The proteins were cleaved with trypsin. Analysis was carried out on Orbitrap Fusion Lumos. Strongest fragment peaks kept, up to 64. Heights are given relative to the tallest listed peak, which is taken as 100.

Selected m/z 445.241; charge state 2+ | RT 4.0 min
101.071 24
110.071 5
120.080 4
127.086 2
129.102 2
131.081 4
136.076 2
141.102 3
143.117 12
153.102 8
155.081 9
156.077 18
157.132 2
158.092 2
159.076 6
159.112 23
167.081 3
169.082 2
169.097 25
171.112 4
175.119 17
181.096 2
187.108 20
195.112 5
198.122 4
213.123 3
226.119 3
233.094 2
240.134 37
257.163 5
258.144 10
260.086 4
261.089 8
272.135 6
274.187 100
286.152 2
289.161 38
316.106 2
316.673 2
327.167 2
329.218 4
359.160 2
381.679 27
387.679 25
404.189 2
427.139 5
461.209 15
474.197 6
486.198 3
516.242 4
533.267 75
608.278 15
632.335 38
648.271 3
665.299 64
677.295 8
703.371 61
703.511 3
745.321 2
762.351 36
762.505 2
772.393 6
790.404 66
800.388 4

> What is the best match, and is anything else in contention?
VSAVSGDVR (99%)

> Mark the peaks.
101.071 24 ?
110.071 5 ?
120.080 4 ?
127.086 2 ?
129.102 2 ?
131.081 4 int(SA-CO)
136.076 2 ?
141.102 3 ?
143.117 12 int(AV-CO)
153.102 8 ?
155.081 9 ?
156.077 18 ?
157.132 2 ?
158.092 2 y1-NH3
159.076 6 int(SA)
159.112 23 a2
167.081 3 ?
169.082 2 ?
169.097 25 b2-H2O
171.112 4 int(AV)
175.119 17 y1
181.096 2 ?
187.108 20 b2
195.112 5 ?
198.122 4 ?
213.123 3 ?
226.119 3 ?
233.094 2 ?
240.134 37 b3-H2O
257.163 5 y2-NH3
258.144 10 b3
260.086 4 int(SGD)
261.089 8 ?
272.135 6 ?
274.187 100 y2
286.152 2 ?
289.161 38 ?
316.106 2 ?
316.673 2 y6 2+
327.167 2 ?
329.218 4 ?
359.160 2 ?
381.679 27 ?
387.679 25 ?
404.189 2 ?
427.139 5 ?
461.209 15 ?
474.197 6 ?
486.198 3 ?
516.242 4 y5-NH3
533.267 75 y5
608.278 15 ?
632.335 38 y6
648.271 3 ?
665.299 64 ?
677.295 8 ?
703.371 61 y7
703.511 3 ?
745.321 2 ?
762.351 36 ?
762.505 2 ?
772.393 6 y8-H2O
790.404 66 y8
800.388 4 ?

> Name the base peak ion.
The signal at m/z 274.187 corresponds to y2, namely the last 2 residues (VR), charge 1+.

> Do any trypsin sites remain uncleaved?
No.

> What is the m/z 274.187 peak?
m/z 274.187 corresponds to y2, i.e. the last 2 residues (VR), charge 1+.

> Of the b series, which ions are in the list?
b2 and b3.